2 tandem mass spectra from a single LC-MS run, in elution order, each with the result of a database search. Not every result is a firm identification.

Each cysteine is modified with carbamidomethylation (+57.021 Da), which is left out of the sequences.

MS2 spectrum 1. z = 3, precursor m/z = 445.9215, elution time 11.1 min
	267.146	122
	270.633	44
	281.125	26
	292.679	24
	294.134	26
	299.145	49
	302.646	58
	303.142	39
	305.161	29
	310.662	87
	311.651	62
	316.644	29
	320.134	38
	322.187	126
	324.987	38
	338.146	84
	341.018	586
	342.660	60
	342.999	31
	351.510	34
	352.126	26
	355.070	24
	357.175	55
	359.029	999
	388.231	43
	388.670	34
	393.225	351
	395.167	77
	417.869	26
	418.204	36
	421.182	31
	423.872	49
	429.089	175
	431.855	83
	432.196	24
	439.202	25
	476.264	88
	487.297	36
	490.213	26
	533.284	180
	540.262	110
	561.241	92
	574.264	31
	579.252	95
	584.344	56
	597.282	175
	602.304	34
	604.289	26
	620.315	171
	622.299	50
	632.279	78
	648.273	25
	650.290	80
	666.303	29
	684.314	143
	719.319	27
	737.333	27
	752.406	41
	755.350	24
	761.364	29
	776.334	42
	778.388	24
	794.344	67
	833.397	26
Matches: {"TSARPAPAPVAAAR": 0.30}
Matched peaks:
* 292.679 = y6²⁺
* 388.231 = y4
* 487.297 = y5
* 584.344 = y6
* 752.406 = b8
Another precursor seems to contribute: AEHGPSASGM[Oxidation]AFR [z=3] - y2 322.187, b3 338.146, y3 393.225, b4 395.167, y4 540.262, b6 579.252, y5 597.282, b7 650.290, y6 684.314, y7 755.350, b9 794.344

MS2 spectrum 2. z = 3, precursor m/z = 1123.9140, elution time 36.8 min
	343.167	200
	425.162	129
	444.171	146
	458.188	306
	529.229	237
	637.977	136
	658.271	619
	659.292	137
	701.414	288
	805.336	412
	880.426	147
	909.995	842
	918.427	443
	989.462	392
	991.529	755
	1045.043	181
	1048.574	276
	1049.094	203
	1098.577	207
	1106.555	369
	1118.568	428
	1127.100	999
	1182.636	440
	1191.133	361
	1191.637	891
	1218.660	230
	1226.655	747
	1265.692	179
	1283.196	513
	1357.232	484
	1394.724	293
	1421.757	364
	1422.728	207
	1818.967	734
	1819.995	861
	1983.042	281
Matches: {"DVQDAEFLAQGTLYPDVIESVSYKGPSVTIK": 0.90}
Intensity explained: 67%
Source protein: GMP synthase [glutamine-hydrolyzing] (guaA, Q1D5W6)
Stretches of unproven order: D1-Q3, T12-L13, P15-E19, S20-K24, G25-K31
Matched peaks:
* 343.167 = b3
* 444.171 = QDAE internal
* 458.188 = b4
* 529.229 = b5
* 658.271 = b6
* 701.414 = y7
* 805.336 = b7
* 909.995 = y17²⁺
* 918.427 = b8
* 989.462 = b9
* 991.529 = y18²⁺
* 1098.577 = y20²⁺
* 1127.100 = y21²⁺
* 1182.636 = y22-NH3²⁺
* 1191.133 = y22²⁺
* 1191.637 = y22²⁺ M+1
* 1226.655 = y23²⁺
* 1265.692 = y12
* 1283.196 = y24²⁺
* 1818.967 = y17

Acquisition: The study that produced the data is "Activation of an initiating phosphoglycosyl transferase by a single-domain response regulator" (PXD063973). Sample organism: Myxococcus xanthus DK 1622. Sample conditions: strain: DK1622 background; material: cells. The enzyme used for digestion was trypsin. Spectra from Orbitrap Exploris 480, fragmentation method HCD.